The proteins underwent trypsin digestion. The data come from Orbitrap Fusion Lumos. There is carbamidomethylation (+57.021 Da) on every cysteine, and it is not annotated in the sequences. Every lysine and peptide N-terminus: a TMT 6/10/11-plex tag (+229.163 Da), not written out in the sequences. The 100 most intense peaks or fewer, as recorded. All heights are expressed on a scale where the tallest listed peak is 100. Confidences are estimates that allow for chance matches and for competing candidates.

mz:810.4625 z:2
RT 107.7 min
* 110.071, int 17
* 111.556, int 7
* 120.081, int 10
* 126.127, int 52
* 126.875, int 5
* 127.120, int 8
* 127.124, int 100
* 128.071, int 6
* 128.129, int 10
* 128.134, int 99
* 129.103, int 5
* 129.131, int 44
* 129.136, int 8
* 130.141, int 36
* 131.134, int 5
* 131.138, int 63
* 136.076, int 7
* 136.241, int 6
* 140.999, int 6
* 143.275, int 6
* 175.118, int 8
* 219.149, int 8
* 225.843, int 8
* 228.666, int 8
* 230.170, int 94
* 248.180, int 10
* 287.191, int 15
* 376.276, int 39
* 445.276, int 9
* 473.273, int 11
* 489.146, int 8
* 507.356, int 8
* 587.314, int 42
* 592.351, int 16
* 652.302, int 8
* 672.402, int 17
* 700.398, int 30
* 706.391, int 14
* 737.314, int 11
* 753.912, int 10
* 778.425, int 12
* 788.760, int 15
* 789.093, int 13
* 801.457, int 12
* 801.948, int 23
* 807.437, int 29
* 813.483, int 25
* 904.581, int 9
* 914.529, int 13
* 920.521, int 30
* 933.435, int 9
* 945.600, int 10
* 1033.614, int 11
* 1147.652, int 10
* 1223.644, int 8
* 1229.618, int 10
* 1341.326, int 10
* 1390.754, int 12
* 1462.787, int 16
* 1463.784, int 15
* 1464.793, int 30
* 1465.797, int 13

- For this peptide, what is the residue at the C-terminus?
  K (lysine).

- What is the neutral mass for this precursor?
  The neutral mass is 1618.910 Da, from (m/z − 1.00728) × 2.

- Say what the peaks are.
  y1+ +K at 376.276; y3+ +SE at 592.351; y4+ +N at 706.391; y5+ +T at 807.437; y6+ +L at 920.521; y7+ +I at 1033.614; y8+ +N at 1147.652; b1+ +G at 287.191; b2+ +W at 473.273; b3+ +N at 587.314; b4+ +I at 700.398; b5+ +L at 813.483; b6+ +T at 914.529; a2+ at 445.276; a4+ at 672.402; precursor-H2O++ at 801.457; precursor-NH3++ at 801.948; whole tag at 230.170; tag reporter at 126.127; tag reporter at 127.120; tag reporter at 127.124; tag reporter at 128.129; tag reporter at 128.134; tag reporter at 129.131; tag reporter at 129.136; tag reporter at 130.141; tag reporter at 131.134; tag reporter at 131.138

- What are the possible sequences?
  1. GWNILTNSEK - 99%